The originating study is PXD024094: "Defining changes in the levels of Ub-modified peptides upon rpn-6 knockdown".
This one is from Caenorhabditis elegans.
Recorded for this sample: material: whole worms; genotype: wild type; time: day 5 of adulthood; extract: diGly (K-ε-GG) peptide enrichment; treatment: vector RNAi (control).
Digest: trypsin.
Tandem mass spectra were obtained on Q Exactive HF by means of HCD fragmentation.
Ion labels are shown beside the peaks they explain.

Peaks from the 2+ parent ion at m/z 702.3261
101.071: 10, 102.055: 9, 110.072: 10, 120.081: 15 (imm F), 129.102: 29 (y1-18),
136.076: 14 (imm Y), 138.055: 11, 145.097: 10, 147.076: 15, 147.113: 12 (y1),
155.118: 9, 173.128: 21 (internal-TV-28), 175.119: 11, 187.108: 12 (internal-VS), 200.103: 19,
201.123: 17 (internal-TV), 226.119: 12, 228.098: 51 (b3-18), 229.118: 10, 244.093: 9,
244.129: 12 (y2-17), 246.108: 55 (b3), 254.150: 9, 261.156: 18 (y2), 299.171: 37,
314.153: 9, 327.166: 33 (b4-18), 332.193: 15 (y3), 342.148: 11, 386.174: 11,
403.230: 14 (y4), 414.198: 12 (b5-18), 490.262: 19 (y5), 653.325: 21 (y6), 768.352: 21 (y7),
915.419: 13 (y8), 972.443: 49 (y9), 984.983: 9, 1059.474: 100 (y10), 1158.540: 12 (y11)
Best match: SGTVSGFDYSAANK
Confidence: very strong
Molecular formula: C60H90N16O23
Calculated mass: 1402.6365 Da
Precursor error: +0.8 ppm
Explained intensity: 72%
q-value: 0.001
From protein: Cytochrome c 2.1 (cyc-2.1, P19974)
Termini: one end was not made by the enzyme
Residues whose order the peaks leave open: S1-T3